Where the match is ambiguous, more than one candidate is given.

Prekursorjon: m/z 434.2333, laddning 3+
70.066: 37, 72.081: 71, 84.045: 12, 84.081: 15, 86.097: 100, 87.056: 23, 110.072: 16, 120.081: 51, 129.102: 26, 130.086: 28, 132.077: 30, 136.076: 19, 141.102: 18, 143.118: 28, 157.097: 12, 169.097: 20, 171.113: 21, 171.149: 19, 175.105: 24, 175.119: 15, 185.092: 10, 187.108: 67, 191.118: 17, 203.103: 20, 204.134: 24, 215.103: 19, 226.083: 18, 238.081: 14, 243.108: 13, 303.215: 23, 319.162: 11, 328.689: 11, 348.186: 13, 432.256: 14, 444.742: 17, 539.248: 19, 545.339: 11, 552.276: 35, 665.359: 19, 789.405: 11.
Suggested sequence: NQAVVDEIEKR (very high, 99%)
Monoisotopic mass: 1299.6783 Da; Precursor error: -0.2 ppm; Backbone bonds with an ion: 7 of 10; Taxon: Verticillium dahliae; Neutral mass: 1299.678 Da; Residues whose order the peaks leave open: N1-Q2, A3-V4, D6-E7
Matched peaks: 175.119 [y(1) +R]; 303.215 [y(2) +K]; 432.256 [y(3) +E]; 545.339 [y(4) +I]; 789.405 [y(6) +DE]; 444.742 [y(7)++ +V]; 243.108 [b(2) +NQ]; 328.689 [y(5)-H2O++]; 226.083 [b(2)-NH3]; 87.056 [a(1)]; 72.081 [imm(V)]; 84.045 [imm(E-H2O)]; 84.081 [imm(K-NH3)]; 86.097 [imm(L/I)]

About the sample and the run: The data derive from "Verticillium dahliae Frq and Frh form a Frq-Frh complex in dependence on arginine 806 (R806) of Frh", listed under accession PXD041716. organism=Verticillium dahliae JR2. Digestion enzyme: trypsin. Instrument = Q Exactive HF. Fragment peaks have been charge-reduced to 1+ wherever their charge could be determined.